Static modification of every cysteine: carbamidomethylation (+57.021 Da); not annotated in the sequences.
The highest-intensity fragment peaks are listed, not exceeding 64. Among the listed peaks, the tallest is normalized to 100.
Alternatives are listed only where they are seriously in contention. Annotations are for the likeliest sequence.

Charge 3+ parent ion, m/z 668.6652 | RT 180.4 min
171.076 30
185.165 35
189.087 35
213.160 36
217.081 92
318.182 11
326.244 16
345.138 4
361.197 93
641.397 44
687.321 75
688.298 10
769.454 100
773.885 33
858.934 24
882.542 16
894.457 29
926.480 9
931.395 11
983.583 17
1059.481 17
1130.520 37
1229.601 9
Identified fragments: 185.165 LV-CO internal, 189.087 a2, 213.160 LV internal, 217.081 b2, 318.182 LGF internal, 345.138 b4, 361.197 y2, 687.321 y5, 773.885 y13^2, 858.934 y15^2, 894.457 y16^2, 931.395 y7, 1059.481 y8, 1130.520 y9, 1229.601 y10
Putative IDs:
1. TDAGLGFLVAKEDPNDWR (99%)
Mods: none; Elemental formula: C89H134N24O29; Matched intensity: 69%; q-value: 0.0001; Taxon: Pseudomonas putida; Measured neutral mass: 2002.974 Da; Residues whose order the peaks leave open: T1-D2, G6-L8, E12-D13, P14-D16, W17-R18

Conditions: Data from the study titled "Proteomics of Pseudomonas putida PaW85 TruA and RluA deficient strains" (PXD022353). Organism(s): Pseudomonas putida KT2440. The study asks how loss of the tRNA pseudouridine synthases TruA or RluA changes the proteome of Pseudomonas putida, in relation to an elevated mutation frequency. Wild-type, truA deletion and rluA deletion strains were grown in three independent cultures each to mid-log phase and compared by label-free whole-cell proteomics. Conditions of this sample: strain: PaW85 (KT2440 isogenic); material: whole cells; genotype: truA deletion; medium: M9 glucose + casamino acids; time: mid-log phase. Proteins were cut into peptides with trypsin. Mass spectrometer: LTQ Orbitrap XL.